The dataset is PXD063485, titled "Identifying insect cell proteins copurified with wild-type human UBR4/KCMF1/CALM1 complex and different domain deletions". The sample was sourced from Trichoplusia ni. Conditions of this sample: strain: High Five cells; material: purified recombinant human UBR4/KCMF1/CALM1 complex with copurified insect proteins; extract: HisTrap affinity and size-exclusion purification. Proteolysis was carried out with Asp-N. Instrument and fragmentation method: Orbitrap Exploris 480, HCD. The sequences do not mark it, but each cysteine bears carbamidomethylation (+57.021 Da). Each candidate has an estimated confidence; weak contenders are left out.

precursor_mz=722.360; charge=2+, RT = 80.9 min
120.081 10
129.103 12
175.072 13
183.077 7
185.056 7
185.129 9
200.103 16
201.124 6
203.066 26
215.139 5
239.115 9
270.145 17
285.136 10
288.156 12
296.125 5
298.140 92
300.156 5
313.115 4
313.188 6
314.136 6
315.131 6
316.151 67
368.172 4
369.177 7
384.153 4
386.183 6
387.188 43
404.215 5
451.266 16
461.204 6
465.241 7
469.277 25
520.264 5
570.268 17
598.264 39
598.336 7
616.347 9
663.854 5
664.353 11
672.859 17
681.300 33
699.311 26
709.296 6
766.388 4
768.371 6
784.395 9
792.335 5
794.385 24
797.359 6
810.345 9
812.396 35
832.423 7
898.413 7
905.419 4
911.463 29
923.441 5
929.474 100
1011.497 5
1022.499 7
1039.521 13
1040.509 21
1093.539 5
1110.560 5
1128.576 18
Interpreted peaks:
y4 469.277
y5 616.347
y7 832.423
y8 929.474
y8++ 465.241
y10 1128.576
b2 203.066
b3 316.151
b4 387.188
y4-H2O 451.266
y5-H2O 598.336
y8-H2O 911.463
y9-H2O 1039.521
y9-NH3 1040.509
y9-H2O++ 520.264
y10-H2O 1110.560
b2-H2O 185.056
b3-H2O 298.140
b4-H2O 369.177
a2 175.072
a3 288.156
internal IA 185.129
internal AQ 200.103
internal SI 201.124
internal TL 215.139
internal HT 239.115
internal FH 285.136
internal PSE-H2O 296.125
internal IAQ 313.188
internal PSE 314.136
internal FHT-H2O 368.172
internal FHT 386.183
internal PSEF 461.204
internal PSEFH 598.264
internal PSEFHT 699.311
imm F 120.081
Peptide matches:
1. DSIAQPSEFHTLV: 99%
Modified residues: none
Elemental formula: C64H98N16O22
Intensity explained: 71%
Source protein: HECT-type E3 ubiquitin transferase (LOC113492745, A0A7E5VD20)
Residues: 2122-2134
Species: Trichoplusia ni
Stretches of unproven order: D1-S2, S7-E8, H10-V13